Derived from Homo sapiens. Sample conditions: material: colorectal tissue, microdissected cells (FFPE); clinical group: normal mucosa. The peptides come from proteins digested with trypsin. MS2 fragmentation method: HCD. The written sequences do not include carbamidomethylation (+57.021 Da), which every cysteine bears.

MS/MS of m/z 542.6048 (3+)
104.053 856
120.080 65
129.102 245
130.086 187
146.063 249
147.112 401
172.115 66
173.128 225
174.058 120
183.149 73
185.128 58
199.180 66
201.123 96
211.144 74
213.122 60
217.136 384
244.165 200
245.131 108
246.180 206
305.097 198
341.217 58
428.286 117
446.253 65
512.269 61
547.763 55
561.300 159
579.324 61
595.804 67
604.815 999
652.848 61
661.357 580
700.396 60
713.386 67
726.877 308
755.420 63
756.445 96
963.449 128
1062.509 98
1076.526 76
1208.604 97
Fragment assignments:
147.112	y1
246.180	y2
173.128	y3++
446.253	y8++
561.300	y10++
604.815	y11++
661.357	y12++
726.877	y13++
174.058	b1
305.097	b2
129.102	y1-H2O
130.086	y1-NH3
595.804	y11-H2O++
652.848	y12-NH3++
146.063	a1
201.123	internal LS
217.136	internal ML-CO
245.131	internal ML
104.053	imm(M)
120.080	imm(F)
Sequences that fit: {"[Acetyl]-MMLSTEGREGFVVK": "high"}
Mods: acetylation on the N-terminus
Explained intensity: 77%
Protein: Heterogeneous nuclear ribonucleoprotein H2 (HNRNPH2, P55795)